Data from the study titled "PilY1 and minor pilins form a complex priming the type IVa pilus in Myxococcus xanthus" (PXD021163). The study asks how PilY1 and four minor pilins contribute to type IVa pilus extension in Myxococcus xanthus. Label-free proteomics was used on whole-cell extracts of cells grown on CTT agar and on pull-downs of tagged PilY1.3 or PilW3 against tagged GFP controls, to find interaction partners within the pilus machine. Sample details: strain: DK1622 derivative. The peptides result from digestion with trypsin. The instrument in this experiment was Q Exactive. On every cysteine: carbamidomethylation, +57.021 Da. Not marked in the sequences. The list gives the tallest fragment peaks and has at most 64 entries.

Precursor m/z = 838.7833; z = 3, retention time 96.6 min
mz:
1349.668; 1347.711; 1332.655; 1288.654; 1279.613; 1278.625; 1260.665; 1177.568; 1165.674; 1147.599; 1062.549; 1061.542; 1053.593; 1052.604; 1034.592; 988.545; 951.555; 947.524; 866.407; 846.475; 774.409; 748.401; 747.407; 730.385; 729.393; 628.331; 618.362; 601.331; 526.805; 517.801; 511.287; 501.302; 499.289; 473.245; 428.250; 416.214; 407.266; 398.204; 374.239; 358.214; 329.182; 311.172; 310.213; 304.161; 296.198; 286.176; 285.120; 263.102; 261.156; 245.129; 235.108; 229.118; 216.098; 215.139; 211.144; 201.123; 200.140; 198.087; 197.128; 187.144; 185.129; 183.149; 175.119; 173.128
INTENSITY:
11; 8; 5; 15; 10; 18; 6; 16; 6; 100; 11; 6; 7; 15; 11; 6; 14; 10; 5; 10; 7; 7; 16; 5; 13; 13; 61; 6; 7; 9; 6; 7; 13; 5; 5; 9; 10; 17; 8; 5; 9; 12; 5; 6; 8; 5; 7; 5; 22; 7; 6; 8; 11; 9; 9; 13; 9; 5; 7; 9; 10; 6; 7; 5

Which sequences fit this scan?
* AKEAVEPLITLATDDTVEPFLNK 0.99

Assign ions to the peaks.
173.13 is internal TV-CO | 183.15 is internal PL-CO | 185.13 is internal LA | 187.14 is internal IT-CO | 197.13 is internal IT-H2O | 200.14 is b2 | 201.12 is internal TV | 211.14 is internal PL | 215.14 is internal IT | 229.12 is internal VE | 245.13 is internal PF | 261.16 is y2 | 286.18 is internal TLA | 311.17 is b3-H2O | 329.18 is b3 | 358.21 is internal PFL | 374.24 is y3 | 428.25 is internal KEAV | 499.29 is b5 | 517.80 is b10-H2O^2+ | 526.81 is b10^2+ | 601.33 is y5-NH3 | 618.36 is y5 | 628.33 is b6 | 729.39 is y6-H2O | 730.39 is y6-NH3 | 747.41 is y6 | 846.48 is y7 | 947.52 is y8 | 951.56 is b9 | 1034.59 is b10-H2O | 1052.60 is b10 | 1062.55 is y9 | 1165.67 is b11 | 1177.57 is y10 | 1278.63 is y11 | 1349.67 is y12

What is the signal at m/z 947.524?
m/z 947.524 is identified as y8, representing the last 8 residues (TVEPFLNK), charge 1+.

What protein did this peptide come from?
PBS lyase HEAT-like repeat protein (MXAN_1397, Q1DCG9), residues 156 to 178.

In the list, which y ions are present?
y2, y3, y5, y6, y7, y8, y9, y10, y11 and y12.

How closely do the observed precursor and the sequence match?
theoretical_mz=838.7828; error=+0.6 ppm.